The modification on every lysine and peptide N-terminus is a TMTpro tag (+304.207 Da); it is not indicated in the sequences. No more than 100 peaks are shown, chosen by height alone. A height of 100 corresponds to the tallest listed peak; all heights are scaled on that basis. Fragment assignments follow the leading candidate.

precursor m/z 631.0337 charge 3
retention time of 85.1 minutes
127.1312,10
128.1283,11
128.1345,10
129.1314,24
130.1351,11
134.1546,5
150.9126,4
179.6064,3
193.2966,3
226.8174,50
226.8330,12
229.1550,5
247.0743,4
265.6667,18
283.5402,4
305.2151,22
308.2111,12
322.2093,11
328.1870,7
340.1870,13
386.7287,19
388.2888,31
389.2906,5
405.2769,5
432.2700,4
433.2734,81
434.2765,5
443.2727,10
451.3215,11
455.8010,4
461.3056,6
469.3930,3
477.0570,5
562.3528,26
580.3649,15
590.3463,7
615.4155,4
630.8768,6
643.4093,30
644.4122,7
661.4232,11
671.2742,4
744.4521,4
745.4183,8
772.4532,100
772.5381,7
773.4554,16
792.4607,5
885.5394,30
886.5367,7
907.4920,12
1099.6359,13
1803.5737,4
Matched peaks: 451.3215 is y1 +K, 562.3528 is y2 +E[-18.0106], 661.4232 is y3 +V, 792.4607 is y4 +M, 907.4920 is y5 +D, 433.2734 is b1 +Q, 643.4093 is b3 +PL, 772.4532 is b4 +E, 885.5394 is b5 +L, 1099.6359 is b7 +VD, 322.2093 is y3-H2O 2+, 405.2769 is a1, 615.4155 is a3, 247.0743 is internal-DM, 328.1870 is internal-LVD, 340.1870 is internal-PLE, 305.2151 is whole tag, 127.1312 is tag reporter, 128.1283 is tag reporter, 128.1345 is tag reporter, 129.1314 is tag reporter, 130.1351 is tag reporter, 134.1546 is tag reporter, 434.2765 is b1 iso1, 644.4122 is b3 iso1, 773.4554 is b4 iso1, 886.5367 is b5 iso1
What it could be:
- QPLELVDMVE[-18.0106]K, low, 60%
- other, low, 40%
Neutral mass: 1890.079 Da

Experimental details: Proteolysis was carried out with trypsin. Acquisition was done on Orbitrap Fusion Lumos.